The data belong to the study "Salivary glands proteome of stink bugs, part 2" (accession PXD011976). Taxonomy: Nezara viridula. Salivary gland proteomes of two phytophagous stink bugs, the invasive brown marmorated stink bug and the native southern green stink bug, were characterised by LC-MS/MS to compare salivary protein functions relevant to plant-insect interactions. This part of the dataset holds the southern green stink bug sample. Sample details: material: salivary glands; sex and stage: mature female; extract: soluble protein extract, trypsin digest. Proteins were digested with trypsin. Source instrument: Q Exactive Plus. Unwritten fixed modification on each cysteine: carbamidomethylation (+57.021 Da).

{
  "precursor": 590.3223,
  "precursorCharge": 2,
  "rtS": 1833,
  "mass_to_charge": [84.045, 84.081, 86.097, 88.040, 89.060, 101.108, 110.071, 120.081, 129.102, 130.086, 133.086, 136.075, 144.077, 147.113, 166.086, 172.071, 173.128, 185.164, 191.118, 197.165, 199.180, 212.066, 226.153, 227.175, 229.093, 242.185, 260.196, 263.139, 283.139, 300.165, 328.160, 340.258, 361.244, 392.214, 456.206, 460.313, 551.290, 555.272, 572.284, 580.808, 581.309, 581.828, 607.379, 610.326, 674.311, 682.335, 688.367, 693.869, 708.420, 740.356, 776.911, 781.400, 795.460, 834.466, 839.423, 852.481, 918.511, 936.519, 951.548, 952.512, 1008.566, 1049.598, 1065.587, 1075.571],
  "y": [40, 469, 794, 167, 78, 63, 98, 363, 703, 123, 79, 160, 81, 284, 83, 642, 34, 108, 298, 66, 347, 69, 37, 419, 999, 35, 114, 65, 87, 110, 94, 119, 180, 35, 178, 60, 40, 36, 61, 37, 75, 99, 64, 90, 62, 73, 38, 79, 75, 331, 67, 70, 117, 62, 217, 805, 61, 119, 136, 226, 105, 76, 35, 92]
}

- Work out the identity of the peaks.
  84.081 [imm K-NH3]; 86.097 [imm L/I]; 101.108 [imm K]; 120.081 [imm F]; 129.102 [y1-H2O]; 130.086 [y1-NH3]; 144.077 [a2]; 147.113 [y1]; 172.071 [b2]; 212.066 [b3-NH3]; 229.093 [b3]; 242.185 [y2-H2O]; 260.196 [y2]; 300.165 [a4]; 328.160 [b4]; 361.244 [y3]; 460.313 [y4]; 607.379 [y5]; 795.460 [y7]; 834.466 [y8-H2O]; 852.481 [y8]; 951.548 [y9]; 1008.566 [y10]; 1065.587 [y11]

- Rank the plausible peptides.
  1. NGGVGSTFVTLK, 99%

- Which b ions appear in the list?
  b2, b3 and b4.

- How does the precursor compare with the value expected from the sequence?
  Using the theoretical m/z of 590.3220, one obtains an error of +0.4 ppm.